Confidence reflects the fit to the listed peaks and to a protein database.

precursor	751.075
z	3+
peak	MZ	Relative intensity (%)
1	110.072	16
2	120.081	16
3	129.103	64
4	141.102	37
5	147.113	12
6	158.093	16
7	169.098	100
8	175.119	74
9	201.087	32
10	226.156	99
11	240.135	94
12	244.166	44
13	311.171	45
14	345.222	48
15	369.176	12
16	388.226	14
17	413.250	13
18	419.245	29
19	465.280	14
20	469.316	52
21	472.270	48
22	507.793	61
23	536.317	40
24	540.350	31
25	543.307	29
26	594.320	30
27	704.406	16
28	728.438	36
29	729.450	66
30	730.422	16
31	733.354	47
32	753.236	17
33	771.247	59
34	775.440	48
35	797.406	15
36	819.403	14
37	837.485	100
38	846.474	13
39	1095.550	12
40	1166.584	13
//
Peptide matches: {"PAAPKPAAAPAAAAEEPAEAPKPK": "near certain, 99%"}
Share of listed intensity explained: 70%
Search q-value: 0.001
Protein: Elongation factor 1-gamma (NCU03826, Q7S7R7)
Protein's organism: Neurospora crassa
Measured neutral mass: 2250.203 Da
Order not shown by the fragments: P1-A2, P4-K5, P6-A8, P10-A11, P17-E19, P21-K22
Assignments:
y1: 147.113
y2: 244.166
y4: 469.316
y5: 540.350
y8: 837.485
y8^2: 419.245
y10: 1095.550
y11: 1166.584
b2: 169.098
b3: 240.135
b5: 465.280
b8: 704.406
b9: 775.440
b9^2: 388.226
b11^2: 472.270
b12^2: 507.793
b13^2: 543.307
y1-H2O: 129.103
y2-H2O: 226.156
a2: 141.102
internal AE: 201.087
internal PAAA: 311.171
internal PAEA: 369.176
internal PKPAAA: 536.317
internal PAEAPK: 594.320

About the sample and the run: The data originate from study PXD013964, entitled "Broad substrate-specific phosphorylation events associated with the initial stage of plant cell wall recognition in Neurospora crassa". Material from Neurospora crassa was analysed. Experimental condition: strain: FGSC 2489; genotype: wild type; medium: Vogel's salts, pre-grown on 2% sucrose; treatment: cellobiose; dose: 0.5%; time: 2 minute. The proteins were cleaved with trypsin. MS instrument: Q Exactive.